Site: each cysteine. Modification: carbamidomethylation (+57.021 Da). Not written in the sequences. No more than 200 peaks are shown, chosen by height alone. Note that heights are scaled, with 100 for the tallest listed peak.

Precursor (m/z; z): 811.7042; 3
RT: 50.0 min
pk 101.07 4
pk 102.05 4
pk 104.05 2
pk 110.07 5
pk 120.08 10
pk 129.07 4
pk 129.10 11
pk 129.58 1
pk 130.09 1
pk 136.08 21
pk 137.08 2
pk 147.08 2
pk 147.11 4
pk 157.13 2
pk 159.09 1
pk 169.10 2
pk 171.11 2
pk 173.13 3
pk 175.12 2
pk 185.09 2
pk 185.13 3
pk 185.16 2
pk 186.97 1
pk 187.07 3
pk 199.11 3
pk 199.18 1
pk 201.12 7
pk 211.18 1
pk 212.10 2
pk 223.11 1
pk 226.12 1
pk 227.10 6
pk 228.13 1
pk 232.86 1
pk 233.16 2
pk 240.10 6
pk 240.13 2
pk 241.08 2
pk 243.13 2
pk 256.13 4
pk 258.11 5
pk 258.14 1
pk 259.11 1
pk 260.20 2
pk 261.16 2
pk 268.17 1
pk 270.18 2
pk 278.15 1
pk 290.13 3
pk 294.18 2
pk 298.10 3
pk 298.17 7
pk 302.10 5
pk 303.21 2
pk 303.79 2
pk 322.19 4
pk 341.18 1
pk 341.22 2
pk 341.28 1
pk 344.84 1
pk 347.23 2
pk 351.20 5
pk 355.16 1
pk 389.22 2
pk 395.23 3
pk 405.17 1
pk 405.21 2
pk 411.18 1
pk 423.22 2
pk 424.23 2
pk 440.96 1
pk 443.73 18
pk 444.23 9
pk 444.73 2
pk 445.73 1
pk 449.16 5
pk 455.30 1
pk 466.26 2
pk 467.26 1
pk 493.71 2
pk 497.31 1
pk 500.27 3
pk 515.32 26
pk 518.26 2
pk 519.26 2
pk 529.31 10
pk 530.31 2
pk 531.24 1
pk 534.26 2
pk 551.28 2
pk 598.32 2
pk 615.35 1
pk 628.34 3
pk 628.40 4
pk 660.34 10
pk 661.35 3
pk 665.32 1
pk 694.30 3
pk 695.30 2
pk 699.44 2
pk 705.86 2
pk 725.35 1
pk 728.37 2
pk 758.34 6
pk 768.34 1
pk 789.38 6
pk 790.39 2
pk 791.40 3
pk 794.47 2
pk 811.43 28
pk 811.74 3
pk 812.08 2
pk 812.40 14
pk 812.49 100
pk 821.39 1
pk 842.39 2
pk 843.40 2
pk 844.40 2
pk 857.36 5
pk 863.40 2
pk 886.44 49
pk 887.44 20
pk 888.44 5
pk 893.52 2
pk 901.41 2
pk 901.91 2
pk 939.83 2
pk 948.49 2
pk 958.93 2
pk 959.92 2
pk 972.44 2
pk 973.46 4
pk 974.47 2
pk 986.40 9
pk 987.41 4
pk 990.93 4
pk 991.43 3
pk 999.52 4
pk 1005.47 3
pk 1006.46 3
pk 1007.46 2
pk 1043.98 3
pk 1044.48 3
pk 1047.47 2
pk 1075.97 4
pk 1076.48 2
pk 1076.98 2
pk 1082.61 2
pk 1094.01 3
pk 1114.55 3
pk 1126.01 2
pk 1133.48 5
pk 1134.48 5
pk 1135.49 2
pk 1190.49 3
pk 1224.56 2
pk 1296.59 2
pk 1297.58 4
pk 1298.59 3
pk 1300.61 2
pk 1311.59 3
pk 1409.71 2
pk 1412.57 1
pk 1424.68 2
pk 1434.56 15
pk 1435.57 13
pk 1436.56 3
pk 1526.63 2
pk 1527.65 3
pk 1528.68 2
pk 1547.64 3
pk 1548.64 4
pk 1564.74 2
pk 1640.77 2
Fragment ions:
mz,ion
886.44,y7
136.08,immonium Y
887.44,y7 iso1
443.73,y7 2+
1434.56,b12
1435.57,b12 iso1
129.10,y1-H2O
120.08,immonium F
660.34,y5
529.31,y4
444.23,y7 2+ iso1
986.40,b8
227.10,internal PE
789.38,y6
302.10,internal EDG
888.44,y7 iso2
1133.48,b9
857.36,b7
449.16,internal FGED
1134.48,b9 iso1
147.11,y1
987.41,b8 iso1
102.05,immonium E
1548.64,b13 iso1
999.52,y8
1436.56,b12 iso2
187.07,internal GE
1547.64,b13
694.30,b6
199.11,internal PE-CO
1190.49,b10
661.35,y5 iso1
500.27,y8 2+
1114.55,y9
1300.61,y11
303.21,y2
137.08,immonium Y iso1
444.73,y7 2+ iso2
104.05,immonium M
240.13,b2-H2O
695.30,b6 iso1
530.31,y4 iso1
1135.49,b9 iso2
493.71,b8 2+
790.39,y6 iso1
531.24,b5
130.09,y1-NH3
355.16,b3-H2O
258.14,b2
Assignment: KEDGTYYEFGEDIPEMPERK
Confidence: 0.99
PTMs: none
Molecular formula: C107H157N25O38S
Precursor mass error: +2.7 ppm
Intensity explained: 41%
Backbone bonds with an ion: 15 of 19
Neutral mass: 2432.091 Da
Order taken from the database: K1-E2, D3-T5, P17-E18

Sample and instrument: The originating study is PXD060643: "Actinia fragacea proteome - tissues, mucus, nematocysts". The sample under study is from Actinia fragacea. Recorded for this sample: material: nematocysts; extract: SDT buffer protein extract, trypsin digest. The sample was digested using trypsin. Analysis was carried out on Q Exactive HF.